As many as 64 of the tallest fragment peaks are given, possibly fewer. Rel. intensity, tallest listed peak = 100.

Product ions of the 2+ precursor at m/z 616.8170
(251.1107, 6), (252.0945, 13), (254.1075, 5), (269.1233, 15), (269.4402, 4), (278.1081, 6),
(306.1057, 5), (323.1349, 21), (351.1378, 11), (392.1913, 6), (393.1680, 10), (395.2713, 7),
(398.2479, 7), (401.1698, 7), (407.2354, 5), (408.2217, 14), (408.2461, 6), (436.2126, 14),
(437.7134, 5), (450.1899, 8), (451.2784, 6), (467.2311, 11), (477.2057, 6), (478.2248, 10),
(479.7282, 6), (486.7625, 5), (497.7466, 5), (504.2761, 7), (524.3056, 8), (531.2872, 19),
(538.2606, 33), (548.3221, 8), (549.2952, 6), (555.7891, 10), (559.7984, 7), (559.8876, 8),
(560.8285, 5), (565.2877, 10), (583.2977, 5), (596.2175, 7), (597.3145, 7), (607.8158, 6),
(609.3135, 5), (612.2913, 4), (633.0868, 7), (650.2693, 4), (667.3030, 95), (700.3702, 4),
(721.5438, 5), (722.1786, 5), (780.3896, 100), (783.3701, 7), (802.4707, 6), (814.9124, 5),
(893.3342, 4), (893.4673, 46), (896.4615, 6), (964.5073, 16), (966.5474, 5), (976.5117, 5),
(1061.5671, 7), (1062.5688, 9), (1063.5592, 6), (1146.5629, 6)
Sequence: NGPALLEAYER
Posterior probability: 99%
Formula: C54H85N15O18
Precursor error: -0.2 ppm
Matched intensity: 62%
Bonds covered: 8 of 10
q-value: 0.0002
Peak identities: 251.1107 -> b3-18; 252.0945 -> b3-17; 269.1233 -> b3; 323.1349 -> b4-17; 436.2126 -> b5-17; 450.1899 -> y3-17; 467.2311 -> y3; 524.3056 -> PALLE internal; 531.2872 -> y9^2; 538.2606 -> y4; 548.3221 -> b6-18; 549.2952 -> b6-17; 559.7984 -> y10^2; 607.8158 -> parent-18^2; 650.2693 -> y5-17; 667.3030 -> y5; 780.3896 -> y6; 893.4673 -> y7; 964.5073 -> y8; 1061.5671 -> y9; 1062.5688 -> y9+i

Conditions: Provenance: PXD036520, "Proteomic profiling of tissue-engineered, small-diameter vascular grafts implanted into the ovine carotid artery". Species sampled: Ovis aries. Proteomic profiling of biodegradable small-diameter tissue-engineered vascular grafts explanted from the sheep carotid artery after long-term implantation, to find molecular signatures of graft remodelling or failure. Grafts are compared with intact contralateral carotid arteries from the same animals. Digestion of the proteins employed trypsin. The measurements were made on timsTOF Pro.